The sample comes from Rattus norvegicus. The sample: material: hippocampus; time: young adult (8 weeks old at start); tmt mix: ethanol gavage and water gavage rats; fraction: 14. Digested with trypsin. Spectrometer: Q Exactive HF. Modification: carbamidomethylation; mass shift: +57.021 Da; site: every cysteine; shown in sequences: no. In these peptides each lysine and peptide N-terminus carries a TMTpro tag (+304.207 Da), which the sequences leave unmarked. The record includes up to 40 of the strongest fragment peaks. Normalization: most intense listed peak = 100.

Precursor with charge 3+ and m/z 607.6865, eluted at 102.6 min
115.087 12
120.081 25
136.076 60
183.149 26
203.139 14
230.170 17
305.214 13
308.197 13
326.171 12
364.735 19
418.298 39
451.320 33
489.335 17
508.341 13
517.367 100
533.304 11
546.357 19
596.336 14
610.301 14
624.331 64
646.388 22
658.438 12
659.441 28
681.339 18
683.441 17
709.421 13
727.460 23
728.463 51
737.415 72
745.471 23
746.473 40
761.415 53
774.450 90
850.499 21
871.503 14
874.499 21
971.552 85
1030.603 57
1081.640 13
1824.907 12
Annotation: 533.304 = y5; 646.388 = y6 +L; 761.415 = y7 +D; 874.499 = y8 +I; 971.552 = y9 +P; 624.331 = b3 +DGF; 737.415 = b4 +L; 850.499 = b5 +L; 596.336 = a3; 709.421 = a4; 326.171 = int(PID); 120.081 = imm F; 305.214 = tag ion
Candidate: DGFLLPIDLSSLAR
Confidence in the match: almost certain, 99%
Monoisotopic mass: 1820.0368 Da | Backbone bonds with an ion: 7 of 13 | Protein match: MIF4G domain-containing protein (Mif4gd, Q6AXU7) | Position in protein: 179-192 | Precursor neutral mass: 1820.038 Da | Stretches of unproven order: D1-F3, S10-R14